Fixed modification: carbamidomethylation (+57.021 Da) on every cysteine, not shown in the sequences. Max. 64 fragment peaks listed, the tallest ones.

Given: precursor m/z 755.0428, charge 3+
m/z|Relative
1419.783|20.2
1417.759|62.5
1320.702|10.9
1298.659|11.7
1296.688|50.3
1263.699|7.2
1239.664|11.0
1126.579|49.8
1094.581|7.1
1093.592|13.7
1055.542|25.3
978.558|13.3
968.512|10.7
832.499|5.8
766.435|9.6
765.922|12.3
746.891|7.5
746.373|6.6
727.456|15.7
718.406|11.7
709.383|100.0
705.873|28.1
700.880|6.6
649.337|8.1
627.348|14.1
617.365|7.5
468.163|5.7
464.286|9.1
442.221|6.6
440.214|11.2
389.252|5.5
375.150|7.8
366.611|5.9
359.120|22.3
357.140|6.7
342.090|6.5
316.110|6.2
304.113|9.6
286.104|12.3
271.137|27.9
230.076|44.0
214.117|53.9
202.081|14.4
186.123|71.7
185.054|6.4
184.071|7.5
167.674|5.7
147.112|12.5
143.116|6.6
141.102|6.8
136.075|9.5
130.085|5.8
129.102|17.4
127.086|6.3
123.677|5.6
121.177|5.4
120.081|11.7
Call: NDEADSTIPGGLDFLTVENKK [firm]
PTMs: none
Theoretical neutral mass: 2262.1016 Da
Share of listed intensity explained: 45%
Cleavages seen: 12 of 20
Protein match: Dynein heavy chain, cytoplasmic (dhc-1, Q19020)
Protein's organism: Caenorhabditis elegans
Stretches of unproven order: N1-D2, A4-T7, G11-L12, F14-L15, V17-E18, N19-K20
What each peak is: y1 (147.112), y3 (389.252), y5 (617.365), y6 (718.406), y8 (978.558), y9 (1093.592), y11 (1263.699), y12 (1320.702), y13 (1417.759), y13 2+ (709.383), y14 2+ (765.922), b2 (230.076), b3 (359.120), y1-H2O (129.102), y1-NH3 (130.085), y13-NH3 2+ (700.880), b3-NH3 (342.090), a2 (202.081), internal DST-H2O (286.104), internal DST (304.113), internal DEA (316.110), internal ADST (375.150), internal PGGLD (440.214), Imm-F (120.081)

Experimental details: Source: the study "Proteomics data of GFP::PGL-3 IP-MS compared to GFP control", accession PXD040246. The sample originates from Caenorhabditis elegans. Sample details: material: embryos; treatment: heat stress (26 °C); extract: GFP-Trap immunoprecipitation. Protease for the digest: trypsin. Instrument: Orbitrap Exploris 480 (fragmentation by HCD).